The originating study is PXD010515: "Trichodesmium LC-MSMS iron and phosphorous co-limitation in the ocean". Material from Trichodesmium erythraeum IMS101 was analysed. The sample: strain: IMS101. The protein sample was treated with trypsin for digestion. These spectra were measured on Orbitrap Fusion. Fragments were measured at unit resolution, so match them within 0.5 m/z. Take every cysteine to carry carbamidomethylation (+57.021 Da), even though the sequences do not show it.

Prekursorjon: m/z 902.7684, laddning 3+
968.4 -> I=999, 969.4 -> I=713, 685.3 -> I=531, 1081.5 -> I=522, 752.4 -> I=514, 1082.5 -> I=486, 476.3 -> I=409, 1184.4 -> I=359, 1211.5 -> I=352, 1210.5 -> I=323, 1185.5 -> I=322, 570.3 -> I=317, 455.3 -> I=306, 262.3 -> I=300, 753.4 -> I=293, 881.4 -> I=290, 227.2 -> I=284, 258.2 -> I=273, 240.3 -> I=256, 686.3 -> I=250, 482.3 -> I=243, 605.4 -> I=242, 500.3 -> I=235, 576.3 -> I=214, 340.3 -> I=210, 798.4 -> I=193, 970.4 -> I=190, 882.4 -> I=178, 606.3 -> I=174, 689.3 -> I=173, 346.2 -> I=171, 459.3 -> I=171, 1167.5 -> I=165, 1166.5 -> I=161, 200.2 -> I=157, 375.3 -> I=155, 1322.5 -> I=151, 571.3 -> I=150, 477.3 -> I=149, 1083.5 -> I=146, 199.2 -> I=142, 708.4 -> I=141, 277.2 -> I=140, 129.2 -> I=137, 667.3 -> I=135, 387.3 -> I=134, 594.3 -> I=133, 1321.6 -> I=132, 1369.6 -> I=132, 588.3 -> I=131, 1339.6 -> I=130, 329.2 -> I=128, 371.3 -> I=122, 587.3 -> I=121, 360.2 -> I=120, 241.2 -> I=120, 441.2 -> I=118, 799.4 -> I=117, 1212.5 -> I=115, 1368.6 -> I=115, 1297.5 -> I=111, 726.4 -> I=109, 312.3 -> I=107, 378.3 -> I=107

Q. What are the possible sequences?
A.
1. EKELPELDDDLAQEISEFETIDK - 0.99

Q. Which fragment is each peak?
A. 262.3: y2, 375.3: y3, 476.3: y4, 605.4: y5, 752.4: y6, 881.4: y7, 441.2: y7 2+, 968.4: y8, 1081.5: y9, 1210.5: y10, 258.2: b2, 387.3: b3, 500.3: b4, 726.4: b6, 1184.4: b10, 1297.5: b11, 1368.6: b12, 685.3: b12 2+, 459.3: y4-NH3, 587.3: y5-H2O, 588.3: y5-NH3, 482.3: b4-H2O, 708.4: b6-H2O, 1167.5: b10-NH3, 1166.5: b10-H2O or b20 2+, 477.3: y4 isotope, 753.4: y6 isotope, 882.4: y7 isotope, 969.4: y8 isotope, 1185.5: b10 isotope

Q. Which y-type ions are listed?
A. y2, y3, y4, y5, y6, y7, y8, y9 and y10.

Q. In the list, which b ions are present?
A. b2, b3, b4, b6, b10, b11 and b12.

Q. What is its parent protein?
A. Trigger factor (tig, Q118P4), residues 257 to 279.

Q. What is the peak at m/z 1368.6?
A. For m/z 1368.6, the assignment is b12: the first 12 residues (EKELPELDDDLA), charge 1+.